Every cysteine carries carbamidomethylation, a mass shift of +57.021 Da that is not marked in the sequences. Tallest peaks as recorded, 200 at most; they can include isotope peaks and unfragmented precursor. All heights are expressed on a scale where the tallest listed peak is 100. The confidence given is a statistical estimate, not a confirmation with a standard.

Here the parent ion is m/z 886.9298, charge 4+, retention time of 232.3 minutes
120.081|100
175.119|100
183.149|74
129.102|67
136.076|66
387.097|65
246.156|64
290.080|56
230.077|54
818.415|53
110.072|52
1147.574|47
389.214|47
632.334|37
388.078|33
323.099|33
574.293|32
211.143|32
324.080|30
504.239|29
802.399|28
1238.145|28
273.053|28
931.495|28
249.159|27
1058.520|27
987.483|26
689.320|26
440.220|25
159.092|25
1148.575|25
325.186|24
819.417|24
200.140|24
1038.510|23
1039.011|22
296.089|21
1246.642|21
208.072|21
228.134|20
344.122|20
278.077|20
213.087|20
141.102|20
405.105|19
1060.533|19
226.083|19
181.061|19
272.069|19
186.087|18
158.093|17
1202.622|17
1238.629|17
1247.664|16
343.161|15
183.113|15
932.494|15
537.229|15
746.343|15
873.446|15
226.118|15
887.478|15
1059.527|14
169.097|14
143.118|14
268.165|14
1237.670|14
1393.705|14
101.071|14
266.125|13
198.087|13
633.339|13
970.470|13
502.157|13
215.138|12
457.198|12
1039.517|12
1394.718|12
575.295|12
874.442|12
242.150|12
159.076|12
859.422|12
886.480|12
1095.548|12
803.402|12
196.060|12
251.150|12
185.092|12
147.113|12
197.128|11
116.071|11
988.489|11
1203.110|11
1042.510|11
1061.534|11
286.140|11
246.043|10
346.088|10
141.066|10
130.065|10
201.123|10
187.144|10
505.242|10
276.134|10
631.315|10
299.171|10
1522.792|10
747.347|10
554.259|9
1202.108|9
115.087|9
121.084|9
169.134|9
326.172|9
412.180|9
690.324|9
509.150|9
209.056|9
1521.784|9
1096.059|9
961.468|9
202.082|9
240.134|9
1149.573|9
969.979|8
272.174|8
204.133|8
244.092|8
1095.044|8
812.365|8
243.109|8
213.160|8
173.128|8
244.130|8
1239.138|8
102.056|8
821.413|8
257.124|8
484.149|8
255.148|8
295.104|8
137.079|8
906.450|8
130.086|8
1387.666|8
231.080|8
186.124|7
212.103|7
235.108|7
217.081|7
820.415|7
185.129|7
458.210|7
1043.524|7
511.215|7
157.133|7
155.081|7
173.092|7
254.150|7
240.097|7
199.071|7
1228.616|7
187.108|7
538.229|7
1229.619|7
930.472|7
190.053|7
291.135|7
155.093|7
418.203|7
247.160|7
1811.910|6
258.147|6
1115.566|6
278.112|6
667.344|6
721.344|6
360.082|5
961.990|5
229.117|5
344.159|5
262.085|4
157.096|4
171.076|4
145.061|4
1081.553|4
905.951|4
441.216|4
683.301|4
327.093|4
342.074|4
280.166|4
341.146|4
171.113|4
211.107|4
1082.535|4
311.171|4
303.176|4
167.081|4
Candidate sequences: {"[Carbamyl]-N[Deamidated]MDPLNDNIATLLHQSSDKFVSELWKDVDR": "secure"}
Modified residues: carbamylation on the N-terminus and deamidation on N1
Elemental formula: C153H238N42O53S
Calculated monoisotopic mass: 3543.6940 Da
Precursor error: -1.1 ppm
Bonds covered: 19 of 29
From protein: Myosin-9 (MYH9, P35579)
Residues: 588-617
Taxon: Homo sapiens
Order not shown by the fragments: N1-M2, L5-A10, T11-L12, S16-D18, V28-D29
Fragment assignments: 175.119 y1 +R | 389.214 y3 +VD | 504.239 y4 +D | 632.334 y5 +K | 818.415 y6 +W | 931.495 y7 +L | 311.171 y7(3+) | 1060.533 y8 +E | 1147.574 y9 +S | 574.293 y9(2+) | 1246.642 y10 +V | 1393.705 y11 +F | 1521.784 y12 +K | 905.951 y15(2+) +SSD | 969.979 y16(2+) +Q | 1038.510 y17(2+) +H | 1095.044 y18(2+) +L | 1202.108 y20(2+) +TL | 290.080 b2 +[Carbamyl]-N[Deamidated]M | 405.105 b3 +D | 502.157 b4 +P | 158.093 y1-17 | 1228.616 y10-18 | 961.468 y16-17(2+) | 272.069 b2-18 | 273.053 b2-17 | 387.097 b3-18 | 388.078 b3-17 | 484.149 b4-18 | 262.085 a2 | 299.171 int(NIA) | 325.186 int(PLN) | 326.172 int(DPL) | 343.161 int(LND) | 344.122 int(NDN) | 554.259 int(PLNDN) | 101.071 immonium Q | 102.056 immonium E | 110.072 immonium H | 120.081 immonium F | 159.092 immonium W | 121.084 immonium F M+1 | 505.242 y4 M+1 | 633.339 y5 M+1 | 819.417 y6 M+1 | 820.415 y6 M+2 | 821.413 y6 M+3 | 906.450 y15(2+) M+1 | 932.494 y7 M+1 | 1039.011 y17(2+) M+1 | 1039.517 y17(2+) M+2 | 1061.534 y8 M+1 | 1095.548 y18(2+) M+1 | 1148.575 y9 M+1 | 1149.573 y9 M+2 | 1229.619 y10-18 M+1 | 1394.718 y11 M+1 | 1522.792 y12 M+1

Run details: The sample material stems from Homo sapiens. Recorded for this sample: strain: HUVEC (primary human umbilical vein endothelial cells); material: endothelial cells; extract: cytoplasmic protein fraction; treatment: untreated control; method: Q Exactive, data-dependent acquisition, label-free. Enzymatic digestion was performed using trypsin. Fragmentation: HCD.